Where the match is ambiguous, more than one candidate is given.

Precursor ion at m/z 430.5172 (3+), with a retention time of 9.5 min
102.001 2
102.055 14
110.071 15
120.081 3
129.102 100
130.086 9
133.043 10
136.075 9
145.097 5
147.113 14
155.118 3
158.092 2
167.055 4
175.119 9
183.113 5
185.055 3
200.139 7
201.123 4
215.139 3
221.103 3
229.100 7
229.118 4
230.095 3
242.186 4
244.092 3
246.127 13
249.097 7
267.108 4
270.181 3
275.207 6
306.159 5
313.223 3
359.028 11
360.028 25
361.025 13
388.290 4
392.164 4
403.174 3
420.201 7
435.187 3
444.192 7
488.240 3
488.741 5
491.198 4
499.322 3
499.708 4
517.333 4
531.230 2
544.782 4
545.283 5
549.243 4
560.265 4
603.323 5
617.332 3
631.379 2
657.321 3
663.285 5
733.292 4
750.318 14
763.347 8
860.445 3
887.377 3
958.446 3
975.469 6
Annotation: 175.119 is y1 | 306.159 is y2 | 420.201 is y3 | 549.243 is y4 | 663.285 is y5 | 750.318 is y6 | 887.377 is y7 | 444.192 is y7(2+) | 158.092 is y1-17 | 403.174 is y3-17 | 531.230 is y4-18 | 733.292 is y6-17 | 435.187 is y7-18(2+) | 499.708 is y8-18(2+) | 133.043 is a1 | 246.127 is a2 | 102.055 is imm E | 110.071 is imm H
First choice: C(cam)LEHSNENMR
Match confidence: very high, 99%
Next best: nothing close
Molecular formula: C49H80N18O19S2
Precursor mass error: +0.7 ppm
Share of listed intensity explained: 27%
Bonds covered: 7 of 9
Source protein: Lipoxygenase homology domain-containing protein 1-like (LOC116308302, A0A6P8J4E4)
Location: 1883-1892

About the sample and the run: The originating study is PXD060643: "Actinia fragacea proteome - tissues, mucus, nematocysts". The biological material was derived from Actinia fragacea. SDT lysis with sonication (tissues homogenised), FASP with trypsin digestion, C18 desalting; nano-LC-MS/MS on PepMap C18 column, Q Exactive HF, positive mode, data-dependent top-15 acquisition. Experimental condition: material: nematocysts; extract: SDT buffer protein extract, trypsin digest. Protease for the digest: trypsin. The data come from Q Exactive HF.